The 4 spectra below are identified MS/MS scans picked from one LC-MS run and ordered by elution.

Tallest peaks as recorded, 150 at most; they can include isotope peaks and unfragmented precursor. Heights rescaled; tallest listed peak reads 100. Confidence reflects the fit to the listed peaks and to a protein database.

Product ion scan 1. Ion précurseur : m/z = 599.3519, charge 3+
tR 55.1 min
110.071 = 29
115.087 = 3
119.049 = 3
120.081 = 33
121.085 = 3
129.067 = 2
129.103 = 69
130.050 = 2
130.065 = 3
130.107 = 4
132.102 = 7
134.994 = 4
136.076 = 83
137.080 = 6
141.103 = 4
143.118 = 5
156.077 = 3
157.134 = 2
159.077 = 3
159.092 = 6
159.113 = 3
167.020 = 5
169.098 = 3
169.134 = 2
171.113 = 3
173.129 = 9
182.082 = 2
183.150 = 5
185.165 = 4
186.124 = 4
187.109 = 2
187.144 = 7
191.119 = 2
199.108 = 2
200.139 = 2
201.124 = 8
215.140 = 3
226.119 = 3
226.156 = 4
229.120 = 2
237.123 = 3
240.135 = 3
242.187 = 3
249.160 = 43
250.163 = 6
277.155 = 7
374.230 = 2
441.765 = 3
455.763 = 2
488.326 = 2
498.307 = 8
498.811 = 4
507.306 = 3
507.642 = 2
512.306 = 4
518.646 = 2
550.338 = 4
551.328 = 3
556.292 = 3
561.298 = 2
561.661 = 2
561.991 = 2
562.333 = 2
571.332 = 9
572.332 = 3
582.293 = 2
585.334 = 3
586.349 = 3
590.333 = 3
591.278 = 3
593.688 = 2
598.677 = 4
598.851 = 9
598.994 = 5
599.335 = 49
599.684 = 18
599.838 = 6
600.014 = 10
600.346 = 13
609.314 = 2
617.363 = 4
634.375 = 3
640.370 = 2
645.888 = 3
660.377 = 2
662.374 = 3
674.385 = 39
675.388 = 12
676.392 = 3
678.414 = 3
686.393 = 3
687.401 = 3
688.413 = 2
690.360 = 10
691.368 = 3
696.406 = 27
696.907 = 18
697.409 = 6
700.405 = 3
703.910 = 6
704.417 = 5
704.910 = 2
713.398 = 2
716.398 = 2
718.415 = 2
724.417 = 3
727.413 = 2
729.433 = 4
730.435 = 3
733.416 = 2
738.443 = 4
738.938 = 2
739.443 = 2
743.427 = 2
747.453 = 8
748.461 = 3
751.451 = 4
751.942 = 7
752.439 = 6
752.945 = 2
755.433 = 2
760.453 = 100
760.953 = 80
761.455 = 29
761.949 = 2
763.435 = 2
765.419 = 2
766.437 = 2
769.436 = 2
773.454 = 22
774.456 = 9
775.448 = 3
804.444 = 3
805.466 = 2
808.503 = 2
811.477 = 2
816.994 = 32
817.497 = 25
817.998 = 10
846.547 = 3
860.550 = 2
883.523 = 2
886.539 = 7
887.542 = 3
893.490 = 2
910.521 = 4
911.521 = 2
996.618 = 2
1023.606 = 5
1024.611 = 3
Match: YLKTRTFLVGERVTL
Reliability: near certain
Peak identities:
  132.102 y1
  617.363 y5
  674.385 y6
  773.454 y7
  886.539 y8
  645.888 y11++
  696.406 y12++
  760.453 y13++
  507.306 y13+++
  816.994 y14++
  277.155 b2
  910.521 b7
  455.763 b7++
  1023.606 b8
  512.306 b8++
  215.140 y2-H2O
  751.451 y13-H2O++
  751.942 y13-NH3++
  893.490 b7-NH3
  249.160 a2
  173.129 internal VT-CO
  201.124 internal VT
  242.187 internal LK
  120.081 imm F
  136.076 imm Y
  121.085 imm F isotope
  137.080 imm Y isotope
  250.163 a2 isotope
  507.642 y13+++ isotope
  675.388 y6 isotope
  676.392 y6 2nd isotope
  696.907 y12++ isotope
  697.409 y12++ 2nd isotope
  752.439 y13-NH3++ isotope
  752.945 y13-NH3++ 2nd isotope
  760.953 y13++ isotope
  761.455 y13++ 2nd isotope
  774.456 y7 isotope
  817.497 y14++ isotope
  817.998 y14++ 2nd isotope
  887.542 y8 isotope
  911.521 b7 isotope
  1024.611 b8 isotope

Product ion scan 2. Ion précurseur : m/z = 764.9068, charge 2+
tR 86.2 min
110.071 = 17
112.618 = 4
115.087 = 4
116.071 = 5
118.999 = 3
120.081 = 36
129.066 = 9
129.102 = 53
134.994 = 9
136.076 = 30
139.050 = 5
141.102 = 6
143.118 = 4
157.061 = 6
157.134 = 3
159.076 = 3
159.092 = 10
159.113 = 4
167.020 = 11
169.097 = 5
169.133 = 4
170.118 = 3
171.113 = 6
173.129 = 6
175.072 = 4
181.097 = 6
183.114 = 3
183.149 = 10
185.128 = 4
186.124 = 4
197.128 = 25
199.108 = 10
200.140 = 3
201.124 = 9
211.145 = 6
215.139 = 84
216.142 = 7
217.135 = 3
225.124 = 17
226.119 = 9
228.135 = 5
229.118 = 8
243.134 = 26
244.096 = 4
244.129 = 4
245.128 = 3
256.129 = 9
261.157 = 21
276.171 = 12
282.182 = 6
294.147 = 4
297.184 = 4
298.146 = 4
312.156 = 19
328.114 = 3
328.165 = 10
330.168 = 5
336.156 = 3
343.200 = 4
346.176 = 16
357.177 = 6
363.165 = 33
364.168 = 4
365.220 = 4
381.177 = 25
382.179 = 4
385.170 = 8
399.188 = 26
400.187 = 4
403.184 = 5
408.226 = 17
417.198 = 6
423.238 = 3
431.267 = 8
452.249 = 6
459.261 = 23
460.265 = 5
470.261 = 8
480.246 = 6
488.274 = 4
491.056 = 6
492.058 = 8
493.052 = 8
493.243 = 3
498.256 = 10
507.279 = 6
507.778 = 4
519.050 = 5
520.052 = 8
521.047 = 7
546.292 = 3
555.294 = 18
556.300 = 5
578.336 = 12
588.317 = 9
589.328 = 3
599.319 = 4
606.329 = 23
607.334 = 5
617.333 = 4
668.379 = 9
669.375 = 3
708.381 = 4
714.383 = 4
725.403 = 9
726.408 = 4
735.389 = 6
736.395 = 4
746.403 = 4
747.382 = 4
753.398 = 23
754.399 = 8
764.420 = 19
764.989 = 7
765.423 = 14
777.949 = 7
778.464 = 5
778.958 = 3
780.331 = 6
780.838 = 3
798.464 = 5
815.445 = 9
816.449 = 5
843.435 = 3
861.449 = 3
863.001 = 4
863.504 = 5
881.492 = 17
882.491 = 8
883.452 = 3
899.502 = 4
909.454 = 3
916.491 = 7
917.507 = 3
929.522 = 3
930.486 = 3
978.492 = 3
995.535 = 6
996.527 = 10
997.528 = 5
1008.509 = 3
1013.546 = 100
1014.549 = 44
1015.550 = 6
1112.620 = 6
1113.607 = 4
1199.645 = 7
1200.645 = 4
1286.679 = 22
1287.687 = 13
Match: EISSVPTFLFFKN
Reliability: near certain
Peak identities:
  261.157 y2
  408.226 y3
  555.294 y4
  668.379 y5
  815.445 y6
  916.491 y7
  1013.546 y8
  507.279 y8++
  1112.620 y9
  1199.645 y10
  1286.679 y11
  243.134 b2
  330.168 b3
  417.198 b4
  861.449 b8
  244.129 y2-NH3
  995.535 y8-H2O
  996.527 y8-NH3
  225.124 b2-H2O
  312.156 b3-H2O
  399.188 b4-H2O
  498.256 b5-H2O
  843.435 b8-H2O
  215.139 a2
  157.061 internal SS-H2O
  169.133 internal VP-CO
  171.113 internal PT-CO
  173.129 internal IS-CO
  175.072 internal SS
  181.097 internal PT-H2O
  183.114 internal IS-H2O
  197.128 internal VP
  199.108 internal PT
  201.124 internal IS
  276.171 internal FK
  328.165 internal PTF-H2O
  346.176 internal PTF
  423.238 internal FFK
  459.261 internal PTFL
  606.329 internal PTFLF
  753.398 internal PTFLFF
  120.081 imm F
  216.142 a2 isotope
  400.187 b4-H2O isotope
  460.265 internal PTFL isotope
  507.778 y8++ isotope
  556.300 y4 isotope
  607.334 internal PTFLF isotope
  754.399 internal PTFLFF isotope
  816.449 y6 isotope
  997.528 y8-NH3 isotope
  1014.549 y8 isotope
  1015.550 y8 2nd isotope
  1200.645 y10 isotope
  1287.687 y11 isotope

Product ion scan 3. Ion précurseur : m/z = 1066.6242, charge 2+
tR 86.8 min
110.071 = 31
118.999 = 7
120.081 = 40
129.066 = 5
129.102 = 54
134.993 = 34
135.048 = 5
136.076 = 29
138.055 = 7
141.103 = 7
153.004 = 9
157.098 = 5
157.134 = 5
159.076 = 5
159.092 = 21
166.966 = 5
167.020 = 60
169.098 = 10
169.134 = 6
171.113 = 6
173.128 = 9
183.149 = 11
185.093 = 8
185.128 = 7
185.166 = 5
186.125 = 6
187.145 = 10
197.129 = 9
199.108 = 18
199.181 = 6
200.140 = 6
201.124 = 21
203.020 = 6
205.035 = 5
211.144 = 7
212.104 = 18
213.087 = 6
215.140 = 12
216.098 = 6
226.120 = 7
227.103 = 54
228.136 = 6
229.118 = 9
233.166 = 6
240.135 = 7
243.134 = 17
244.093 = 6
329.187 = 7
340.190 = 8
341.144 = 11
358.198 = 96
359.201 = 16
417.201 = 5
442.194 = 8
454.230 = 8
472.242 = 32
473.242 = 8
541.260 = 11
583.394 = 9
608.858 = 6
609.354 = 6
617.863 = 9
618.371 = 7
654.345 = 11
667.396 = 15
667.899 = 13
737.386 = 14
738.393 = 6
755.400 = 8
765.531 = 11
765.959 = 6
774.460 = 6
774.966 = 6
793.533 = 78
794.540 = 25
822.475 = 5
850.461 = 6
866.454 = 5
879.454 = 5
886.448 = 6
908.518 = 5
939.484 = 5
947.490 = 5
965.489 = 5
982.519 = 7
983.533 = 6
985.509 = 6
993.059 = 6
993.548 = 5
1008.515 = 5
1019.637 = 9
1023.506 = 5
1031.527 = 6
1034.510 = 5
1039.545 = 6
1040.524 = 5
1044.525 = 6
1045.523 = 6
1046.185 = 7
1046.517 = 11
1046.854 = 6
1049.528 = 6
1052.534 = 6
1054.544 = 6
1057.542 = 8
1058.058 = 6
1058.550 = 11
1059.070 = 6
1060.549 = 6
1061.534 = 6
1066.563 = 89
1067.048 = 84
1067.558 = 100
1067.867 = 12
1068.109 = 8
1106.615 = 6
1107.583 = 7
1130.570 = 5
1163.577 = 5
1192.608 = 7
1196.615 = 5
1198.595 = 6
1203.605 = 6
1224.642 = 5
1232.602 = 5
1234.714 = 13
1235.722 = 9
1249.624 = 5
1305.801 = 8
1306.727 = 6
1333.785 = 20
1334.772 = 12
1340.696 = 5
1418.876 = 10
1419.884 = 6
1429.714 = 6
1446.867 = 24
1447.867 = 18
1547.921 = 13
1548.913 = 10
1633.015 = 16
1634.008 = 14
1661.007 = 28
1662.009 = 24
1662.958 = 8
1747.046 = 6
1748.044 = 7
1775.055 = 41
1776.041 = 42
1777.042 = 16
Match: LLSRLPIPESQVITINPEL
Reliability: near certain
Peak identities:
  358.198 y3
  472.242 y4
  583.394 b5
  793.533 b7
  1019.637 b9
  1234.714 b11
  617.863 b11++
  1333.785 b12
  667.396 b12++
  1446.867 b13
  1547.921 b14
  774.460 b14++
  1661.007 b15
  1775.055 b16
  243.134 y2-H2O
  340.190 y3-H2O
  454.230 y4-H2O
  1224.642 y11-H2O
  608.858 b11-H2O++
  765.959 b14-NH3++
  199.181 a2
  765.531 a7
  1418.876 a13
  1633.015 a15
  1747.046 a16
  341.144 internal NPE
  442.194 internal PESQ
  541.260 internal PESQV
  654.345 internal PESQVI
  359.201 y3 isotope
  473.242 y4 isotope
  609.354 b11-H2O++ isotope
  667.899 b12++ isotope
  774.966 b14++ isotope
  794.540 b7 isotope
  1235.722 b11 isotope
  1419.884 a13 isotope
  1447.867 b13 isotope
  1548.913 b14 isotope
  1634.008 a15 isotope
  1662.009 b15 isotope
  1748.044 a16 isotope

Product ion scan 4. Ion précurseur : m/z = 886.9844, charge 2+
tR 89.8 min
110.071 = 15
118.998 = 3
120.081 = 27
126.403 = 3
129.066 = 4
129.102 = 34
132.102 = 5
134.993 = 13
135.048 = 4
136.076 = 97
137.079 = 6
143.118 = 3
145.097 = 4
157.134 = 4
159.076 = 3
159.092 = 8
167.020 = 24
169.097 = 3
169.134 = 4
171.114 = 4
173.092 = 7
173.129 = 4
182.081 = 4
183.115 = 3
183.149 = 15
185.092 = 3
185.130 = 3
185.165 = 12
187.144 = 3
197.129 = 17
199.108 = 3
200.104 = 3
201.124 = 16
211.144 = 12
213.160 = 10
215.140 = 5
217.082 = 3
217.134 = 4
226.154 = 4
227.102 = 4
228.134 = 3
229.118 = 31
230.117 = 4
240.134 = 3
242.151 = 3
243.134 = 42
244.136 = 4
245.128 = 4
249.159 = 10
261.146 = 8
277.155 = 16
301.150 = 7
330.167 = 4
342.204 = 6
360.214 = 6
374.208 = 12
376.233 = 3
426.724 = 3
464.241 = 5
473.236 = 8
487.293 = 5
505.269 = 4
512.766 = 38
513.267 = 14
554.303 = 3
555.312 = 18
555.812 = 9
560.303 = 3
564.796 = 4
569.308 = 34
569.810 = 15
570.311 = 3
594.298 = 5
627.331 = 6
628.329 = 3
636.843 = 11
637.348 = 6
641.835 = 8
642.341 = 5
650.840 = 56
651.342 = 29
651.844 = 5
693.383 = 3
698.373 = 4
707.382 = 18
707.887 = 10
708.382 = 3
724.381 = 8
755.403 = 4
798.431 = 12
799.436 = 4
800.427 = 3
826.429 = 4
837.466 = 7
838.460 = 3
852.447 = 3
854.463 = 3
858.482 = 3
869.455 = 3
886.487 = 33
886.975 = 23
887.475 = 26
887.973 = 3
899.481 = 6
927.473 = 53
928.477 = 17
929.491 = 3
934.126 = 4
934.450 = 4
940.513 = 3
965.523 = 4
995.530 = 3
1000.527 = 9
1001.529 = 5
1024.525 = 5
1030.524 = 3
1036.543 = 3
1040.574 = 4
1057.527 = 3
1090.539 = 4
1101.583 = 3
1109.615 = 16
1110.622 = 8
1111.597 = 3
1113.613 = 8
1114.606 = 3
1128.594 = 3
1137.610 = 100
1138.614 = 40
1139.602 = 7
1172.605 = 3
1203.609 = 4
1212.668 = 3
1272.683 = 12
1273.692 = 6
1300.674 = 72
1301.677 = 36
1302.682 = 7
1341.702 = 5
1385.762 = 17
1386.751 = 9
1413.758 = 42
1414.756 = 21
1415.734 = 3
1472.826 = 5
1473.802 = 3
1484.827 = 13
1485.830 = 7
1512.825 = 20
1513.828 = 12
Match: TAQPRLMEPIYLVEI
Reliability: near certain
Peak identities:
  132.102 y1
  261.146 y2
  360.214 y3
  1472.826 y12
  173.092 b2
  301.150 b3
  554.303 b5
  798.431 b7
  927.473 b8
  464.241 b8++
  1024.525 b9
  512.766 b9++
  1137.610 b10
  569.308 b10++
  1300.674 b11
  650.840 b11++
  1413.758 b12
  707.382 b12++
  1512.825 b13
  243.134 y2-H2O
  342.204 y3-H2O
  560.303 b10-H2O++
  641.835 b11-H2O++
  698.373 b12-H2O++
  145.097 a2
  899.481 a8
  1109.615 a10
  1272.683 a11
  1385.762 a12
  1484.827 a13
  183.149 internal PI-CO
  185.165 internal LV-CO
  199.108 internal EP-CO
  200.104 internal AQ
  201.124 internal VE-CO
  211.144 internal PI
  213.160 internal LV
  227.102 internal EP
  229.118 internal VE
  249.159 internal IY-CO
  277.155 internal IY
  374.208 internal PIY
  487.293 internal PIYL
  505.269 internal YLVE
  627.331 internal PRLME
  724.381 internal PRLMEP
  136.076 imm Y
  137.079 imm Y isotope
  244.136 y2-H2O isotope
  513.267 b9++ isotope
  569.810 b10++ isotope
  570.311 b10++ 2nd isotope
  628.329 internal PRLME isotope
  642.341 b11-H2O++ isotope
  651.342 b11++ isotope
  651.844 b11++ 2nd isotope
  707.887 b12++ isotope
  799.436 b7 isotope
  928.477 b8 isotope
  1110.622 a10 isotope
  1138.614 b10 isotope
  1273.692 a11 isotope
  1301.677 b11 isotope
  1302.682 b11 2nd isotope
  1414.756 b12 isotope
  1485.830 a13 isotope
  1513.828 b13 isotope

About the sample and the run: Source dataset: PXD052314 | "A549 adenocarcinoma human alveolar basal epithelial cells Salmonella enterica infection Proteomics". The study covers Escherichia coli and Homo sapiens. No enzymatic digestion preceded the measurement of these peptides. Instrument: Orbitrap Exploris 480; fragmentation: HCD.